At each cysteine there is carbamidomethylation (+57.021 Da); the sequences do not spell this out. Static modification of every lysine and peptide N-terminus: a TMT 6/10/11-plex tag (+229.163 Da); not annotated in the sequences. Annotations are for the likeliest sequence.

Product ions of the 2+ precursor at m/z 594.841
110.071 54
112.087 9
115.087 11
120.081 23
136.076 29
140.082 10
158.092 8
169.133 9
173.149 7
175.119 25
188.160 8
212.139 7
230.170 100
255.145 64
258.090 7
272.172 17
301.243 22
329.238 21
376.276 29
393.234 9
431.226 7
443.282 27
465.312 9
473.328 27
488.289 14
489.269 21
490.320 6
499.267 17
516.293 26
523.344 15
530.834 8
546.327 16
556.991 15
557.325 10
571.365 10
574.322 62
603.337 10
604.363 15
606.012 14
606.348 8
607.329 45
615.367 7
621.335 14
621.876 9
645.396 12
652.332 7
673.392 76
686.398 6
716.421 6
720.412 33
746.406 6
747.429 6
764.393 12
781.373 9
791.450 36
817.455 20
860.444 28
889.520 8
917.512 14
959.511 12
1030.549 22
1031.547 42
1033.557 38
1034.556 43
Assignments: 175.12 (y1), 272.17 (y2), 516.29 (y4), 615.37 (y5), 746.41 (y6), 860.44 (y7), 329.24 (b1), 443.28 (b2), 574.32 (b3), 673.39 (b4), 917.51 (b6), 158.09 (y1-NH3), 255.15 (y2-NH3), 499.27 (y4-NH3), 301.24 (a1), 546.33 (a3), 645.40 (a4), 889.52 (a6), 112.09 (Imm-R-NH3), 120.08 (Imm-F), 230.17 (cleaved tag)
Best match: VNMVPFPR [high]
PTMs: only the fixed ones
Elemental formula: C52[13C]4H90N13[15N]O12S
Calculated mass: 1187.6688 Da
Bond coverage: 6 of 7
Specificity: one end was not made by the enzyme

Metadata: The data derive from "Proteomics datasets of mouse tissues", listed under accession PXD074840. Biological source: Mus musculus. Experimental condition: strain: C57BL/6N; sex: male and female mixed in TMT set. The proteins underwent trypsin digestion. MS instrument: Orbitrap Exploris 240 | fragmentation: HCD.